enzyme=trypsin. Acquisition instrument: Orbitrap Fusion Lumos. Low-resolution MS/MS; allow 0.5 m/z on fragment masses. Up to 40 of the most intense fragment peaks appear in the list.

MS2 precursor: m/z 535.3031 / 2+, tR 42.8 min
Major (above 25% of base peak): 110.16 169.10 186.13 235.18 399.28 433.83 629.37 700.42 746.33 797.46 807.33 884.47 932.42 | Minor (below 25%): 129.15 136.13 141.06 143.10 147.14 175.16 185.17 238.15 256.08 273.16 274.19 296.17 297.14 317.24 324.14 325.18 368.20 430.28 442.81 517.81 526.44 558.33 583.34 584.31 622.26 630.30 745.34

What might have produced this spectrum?
ANSPAAQIGLK
Conf.: 99%
Runners-up: none

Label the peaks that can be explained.
129.15: y1-H2O; 147.14: y1; 169.10: b2-NH3; 186.13: b2; 256.08: b3-NH3; 273.16: b3; 317.24: y3; 399.28: y8++; 430.28: y4; 442.81: y9++; 526.44: p-H2O++; 558.33: y5; 622.26: b7-H2O; 629.37: y6; 630.30: y6 iso1; 700.42: y7; 797.46: y8; 884.47: y9

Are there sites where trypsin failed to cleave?
No, none.

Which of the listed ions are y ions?
y1, y3, y4, y5, y6, y7, y8 and y9.